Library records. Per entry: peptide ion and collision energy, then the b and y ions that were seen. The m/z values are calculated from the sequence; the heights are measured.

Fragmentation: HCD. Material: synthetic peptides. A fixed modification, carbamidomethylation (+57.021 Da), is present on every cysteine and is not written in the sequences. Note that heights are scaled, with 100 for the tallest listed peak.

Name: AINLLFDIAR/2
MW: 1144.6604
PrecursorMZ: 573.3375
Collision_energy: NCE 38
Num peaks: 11
175.119 39 y(1)
185.128 67 b(2)
246.156 12 y(2)
299.171 100 b(3)
359.240 90 y(3)
412.255 15 b(4)
474.267 25 y(4)
621.336 84 y(5)
734.420 75 y(6)
847.504 24 y(7)
961.547 50 y(8)

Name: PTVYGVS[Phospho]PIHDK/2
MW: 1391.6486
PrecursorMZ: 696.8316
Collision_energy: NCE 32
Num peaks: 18
147.113 13 y(1)
199.108 100 b(2)
262.140 23 y(2)
298.176 56 b(3)
399.199 64 y(3)
461.239 16 b(4)
512.283 6 y(4)
518.261 8 b(5)
548.247 18 y(9)^2
597.781 4 y(10)^2
609.336 96 y(5)
617.329 7 b(6)
776.334 16 y(6)
875.402 5 y(7)
932.424 58 y(8)
1095.487 54 y(9)
1194.555 24 y(10)
1295.603 14 y(11)

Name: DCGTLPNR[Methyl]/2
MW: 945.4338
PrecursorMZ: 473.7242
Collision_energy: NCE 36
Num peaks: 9
189.135 26 y(1)
276.065 24 b(2)
303.178 5 y(2)
333.086 6 b(3)
400.230 96 y(3)
434.134 3 b(4)
513.314 33 y(4)
614.362 22 y(5)
671.383 100 y(6)

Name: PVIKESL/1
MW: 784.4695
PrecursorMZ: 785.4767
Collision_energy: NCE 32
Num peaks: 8
197.128 100 b(2)
310.213 41 b(3)
348.177 5 y(3)
438.307 25 b(4)
476.271 67 y(4)
567.350 48 b(5)
589.356 30 y(5)
654.382 22 b(6)

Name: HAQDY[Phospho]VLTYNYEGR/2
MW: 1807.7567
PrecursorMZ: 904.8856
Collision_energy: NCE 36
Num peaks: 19
175.119 13 y(1)
209.103 100 b(2)
232.140 26 y(2)
337.162 6 b(3)
361.183 6 y(3)
452.189 14 b(4)
524.246 11 y(4)
638.289 16 y(5)
695.219 12 b(5)
794.287 9 b(6)
801.353 23 y(6)
902.400 35 y(7)
907.371 6 b(7)
1008.419 1 b(8)
1015.484 38 y(8)
1114.553 19 y(9)
1357.582 13 y(10)
1472.609 13 y(11)
1671.705 6 y(13)

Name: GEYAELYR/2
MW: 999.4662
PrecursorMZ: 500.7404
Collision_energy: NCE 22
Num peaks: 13
175.119 7 y(1)
187.071 53 b(2)
338.182 17 y(2)
350.135 32 b(3)
407.708 83 y(6)^2
421.172 13 b(4)
451.266 27 y(3)
550.214 5 b(5)
580.309 67 y(4)
651.346 85 y(5)
663.298 4 b(6)
814.409 100 y(6)
826.362 1 b(7)

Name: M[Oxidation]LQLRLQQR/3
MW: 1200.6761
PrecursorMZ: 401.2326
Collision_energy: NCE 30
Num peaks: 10
175.119 19 y(1)
261.127 2 b(2)
303.178 7 y(2)
350.714 13 y(5)^2
389.185 2 b(3)
407.256 43 y(6)^2
431.236 9 y(3)
471.286 100 y(7)^2
527.828 46 y(8)^2
544.320 17 y(4)

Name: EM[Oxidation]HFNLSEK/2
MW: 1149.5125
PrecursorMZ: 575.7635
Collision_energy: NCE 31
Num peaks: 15
147.113 48 y(1)
276.155 19 y(2)
277.085 12 b(2)
363.187 41 y(3)
414.144 12 b(3)
437.725 100 y(7)^2
476.271 16 y(4)
511.242 19 y(8)^2
561.213 6 b(4)
590.314 49 y(5)
675.255 8 b(5)
737.383 76 y(6)
788.340 8 b(6)
874.442 61 y(7)
1004.414 4 b(8)

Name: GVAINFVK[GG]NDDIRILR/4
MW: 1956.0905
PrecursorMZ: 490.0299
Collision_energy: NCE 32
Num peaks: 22
157.097 26 b(2)
175.119 9 y(1)
228.134 12 b(3)
288.203 1 y(2)
335.740 63 y(5)^2
393.253 7 y(6)^2
401.287 3 y(3)
450.767 3 y(7)^2
452.597 3 y(10)^3
501.619 8 y(11)^3
507.788 24 y(8)^2
539.634 7 y(12)^3
577.328 2 y(13)^3
601.008 1 y(14)^3
602.330 1 b(6)
628.857 64 y(9)^2
670.472 11 y(5)
678.391 59 y(10)^2
751.926 57 y(11)^2
785.499 4 y(6)
808.947 100 y(12)^2
865.489 2 y(13)^2

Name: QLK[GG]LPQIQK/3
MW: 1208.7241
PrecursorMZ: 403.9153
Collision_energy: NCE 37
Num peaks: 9
147.113 63 y(1)
242.150 64 b(2)
275.171 57 y(2)
307.187 27 y(5)^2
388.255 70 y(3)
484.288 26 b(3)
516.314 24 y(4)
613.367 100 y(5)
726.451 8 y(6)

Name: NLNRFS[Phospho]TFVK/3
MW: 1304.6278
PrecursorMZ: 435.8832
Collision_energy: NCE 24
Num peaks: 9
147.113 27 y(1)
197.128 3 y(3)^2
228.134 13 b(2)
246.181 16 y(2)
393.250 15 y(3)
482.736 16 y(7)^2
494.297 8 y(4)
539.758 100 y(8)^2
596.300 29 y(9)^2

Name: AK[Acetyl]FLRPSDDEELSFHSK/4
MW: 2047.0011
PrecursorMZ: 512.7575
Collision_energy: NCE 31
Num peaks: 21
147.113 20 y(1)
234.145 14 y(2)
242.150 59 b(2)
303.156 6 y(5)^2
359.698 15 y(6)^2
371.204 25 y(3)
389.218 12 b(3)
518.272 23 y(4)
536.775 14 b(9)^2
553.937 4 y(14)^3
601.296 19 b(10)^2
602.960 24 y(15)^3
605.304 100 y(5)
658.404 18 b(5)
665.817 5 b(11)^2
718.388 46 y(6)
773.860 6 y(13)^2
830.402 14 y(14)^2
847.431 16 y(7)
1072.542 4 b(9)
1201.585 11 b(10)

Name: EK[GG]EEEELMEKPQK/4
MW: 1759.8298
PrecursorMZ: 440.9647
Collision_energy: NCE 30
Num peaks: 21
147.113 35 y(1)
186.598 2 b(2)^2
250.663 5 y(4)^2
254.139 2 y(6)^3
275.171 6 y(2)
372.224 100 y(3)
380.705 72 y(6)^2
437.247 55 y(7)^2
500.319 45 y(4)
501.230 11 b(3)
501.768 22 y(8)^2
566.289 18 y(9)^2
629.362 73 y(5)
630.273 4 b(4)
630.811 10 y(10)^2
695.332 6 y(11)^2
759.316 6 b(5)
760.402 71 y(6)
873.486 21 y(7)
888.358 5 b(6)
1002.529 5 y(8)

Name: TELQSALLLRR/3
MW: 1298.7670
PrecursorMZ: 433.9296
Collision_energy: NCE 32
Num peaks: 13
175.119 13 y(1)
231.098 24 b(2)
335.740 2 y(5)^2
371.258 3 y(6)^2
414.774 23 y(7)^2
444.304 2 y(3)
478.804 37 y(8)^2
535.346 100 y(9)^2
557.388 2 y(4)
599.867 20 y(10)^2
670.472 1 y(5)
741.509 1 y(6)
828.541 4 y(7)